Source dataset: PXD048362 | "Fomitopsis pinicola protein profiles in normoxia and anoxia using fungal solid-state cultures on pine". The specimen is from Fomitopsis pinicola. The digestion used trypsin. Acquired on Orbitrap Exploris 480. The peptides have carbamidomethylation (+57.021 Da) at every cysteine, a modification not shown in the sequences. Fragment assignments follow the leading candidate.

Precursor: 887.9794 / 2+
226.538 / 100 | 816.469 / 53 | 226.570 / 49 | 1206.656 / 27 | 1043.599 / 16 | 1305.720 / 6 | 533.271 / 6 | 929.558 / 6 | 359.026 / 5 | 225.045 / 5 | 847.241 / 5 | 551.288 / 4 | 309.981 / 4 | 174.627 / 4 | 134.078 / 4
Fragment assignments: 551.288 -> b6-H2O; 816.469 -> y8; 929.558 -> y9; 1043.599 -> y10; 1206.656 -> y11; 1305.720 -> y12
First choice: EVGPSVYNIPLGGGLFR, probability 90%
Elemental formula: C82H127N21O23; Matched intensity: 38%; Bonds covered: 5 of 16; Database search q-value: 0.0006; Protein: Proteasome subunit beta (FOMPIDRAFT_1022687, S8EE17); Measured neutral mass: 1773.944 Da; Order not fixed by the main ion series: E1-S5, P10-R17